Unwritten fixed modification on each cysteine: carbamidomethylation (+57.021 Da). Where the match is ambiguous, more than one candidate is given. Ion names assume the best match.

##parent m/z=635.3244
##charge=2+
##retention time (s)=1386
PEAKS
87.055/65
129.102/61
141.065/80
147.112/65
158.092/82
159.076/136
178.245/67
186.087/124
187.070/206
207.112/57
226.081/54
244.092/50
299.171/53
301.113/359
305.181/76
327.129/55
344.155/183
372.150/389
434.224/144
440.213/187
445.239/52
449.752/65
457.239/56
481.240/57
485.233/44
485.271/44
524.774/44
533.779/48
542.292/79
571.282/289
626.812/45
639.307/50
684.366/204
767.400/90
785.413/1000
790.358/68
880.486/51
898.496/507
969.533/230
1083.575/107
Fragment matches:
mz,ion
87.055,immonium N
129.102,y1-H2O
147.112,y1
158.092,int. NA-CO
159.076,a2
186.087,int. NA
187.070,b2
226.081,int. EN-H2O
244.092,int. EN
299.171,int. NAI
301.113,b3
305.181,y3
344.155,a4
372.150,b4
434.224,y4
449.752,y8 2+
457.239,a5
481.240,int. TLHE
485.233,b5
485.271,y9 2+
533.779,y10-NH3 2+
542.292,y10 2+
571.282,y5
626.812,precursor-NH3 2+
684.366,y6
767.400,y7-H2O
785.413,y7
880.486,y8-H2O
898.496,y8
969.533,y9
1083.575,y10
Best hit: GENAITLHEGTK (secure, 99%)
Chemical formula: C53H88N16O20 | Bond coverage: 9 of 11 | Neutral mass: 1268.634 Da | Order not shown by the fragments: G1-E2, G10-T11

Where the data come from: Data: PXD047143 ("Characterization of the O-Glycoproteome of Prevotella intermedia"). Sampled organism(s): Prevotella intermedia ATCC 25611 = DSM 20706. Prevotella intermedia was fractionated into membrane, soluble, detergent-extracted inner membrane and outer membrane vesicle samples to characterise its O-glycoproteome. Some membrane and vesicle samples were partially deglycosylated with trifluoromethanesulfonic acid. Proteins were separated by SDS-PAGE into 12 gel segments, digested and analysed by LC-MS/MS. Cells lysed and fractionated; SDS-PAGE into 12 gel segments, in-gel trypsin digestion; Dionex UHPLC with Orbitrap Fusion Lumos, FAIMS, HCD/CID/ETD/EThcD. Experimental condition: strain: ATCC 25611. The peptides come from proteins digested with trypsin. Mass spectrometer: Orbitrap Fusion Lumos.